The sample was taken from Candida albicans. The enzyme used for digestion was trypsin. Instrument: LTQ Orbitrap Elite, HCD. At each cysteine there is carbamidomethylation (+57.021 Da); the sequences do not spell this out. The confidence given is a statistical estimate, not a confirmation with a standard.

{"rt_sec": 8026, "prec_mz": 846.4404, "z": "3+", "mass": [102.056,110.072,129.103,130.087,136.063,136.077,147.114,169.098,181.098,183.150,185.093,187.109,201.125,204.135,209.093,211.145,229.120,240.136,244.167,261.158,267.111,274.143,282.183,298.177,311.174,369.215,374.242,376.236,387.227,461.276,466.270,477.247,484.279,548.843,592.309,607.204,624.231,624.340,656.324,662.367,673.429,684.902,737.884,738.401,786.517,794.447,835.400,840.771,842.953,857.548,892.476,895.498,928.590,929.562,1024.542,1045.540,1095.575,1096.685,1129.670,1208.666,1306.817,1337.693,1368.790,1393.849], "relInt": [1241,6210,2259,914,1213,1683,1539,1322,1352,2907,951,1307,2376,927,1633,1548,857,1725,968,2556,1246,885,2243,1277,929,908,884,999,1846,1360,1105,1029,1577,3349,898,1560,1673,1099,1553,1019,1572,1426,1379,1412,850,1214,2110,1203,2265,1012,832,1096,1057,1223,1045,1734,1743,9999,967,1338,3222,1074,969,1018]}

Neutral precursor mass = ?
By the relation M = (m/z − 1.00728) × 3, M is 2536.299 Da.

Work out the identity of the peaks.
m/z 147.114: y1 +K
m/z 204.135: y2 +G
m/z 261.158: y3 +G
m/z 374.242: y4 +I
m/z 461.276: y5 +S
m/z 624.340: y6 +Y
m/z 369.215: y7(2+) +L
m/z 794.447: y8 +G
m/z 895.498: y9 +T
m/z 1024.542: y10 +E
m/z 1095.575: y11 +A
m/z 1208.666: y12 +L
m/z 1337.693: y13 +E
m/z 737.884: y14(2+) +H
m/z 842.953: y16(2+) +PL
m/z 129.103: y1-H2O
m/z 130.087: y1-NH3
m/z 187.109: y2-NH3
m/z 209.093: b2-NH3
m/z 624.231: b6-NH3
m/z 835.400: b8-H2O
m/z 1045.540: b10-H2O
m/z 656.324: b12-H2O(2+)
m/z 840.771: prec-NH3(3+)
m/z 477.247: internal PLHE
m/z 102.056: immonium E
m/z 110.072: immonium H
m/z 136.077: immonium Y

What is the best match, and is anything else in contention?
QPENGDLVPLHELAETGLYSIGGK, 99%
Looks chimeric with: LSVSPIPAAALGGSLVLK (2+, m/z 847.02): b2 201.125, b4 387.227, b5 484.279, y7 673.429, y8 786.517, y9 857.548, y10 928.590, y12 1096.685, y14 1306.817, y15 1393.849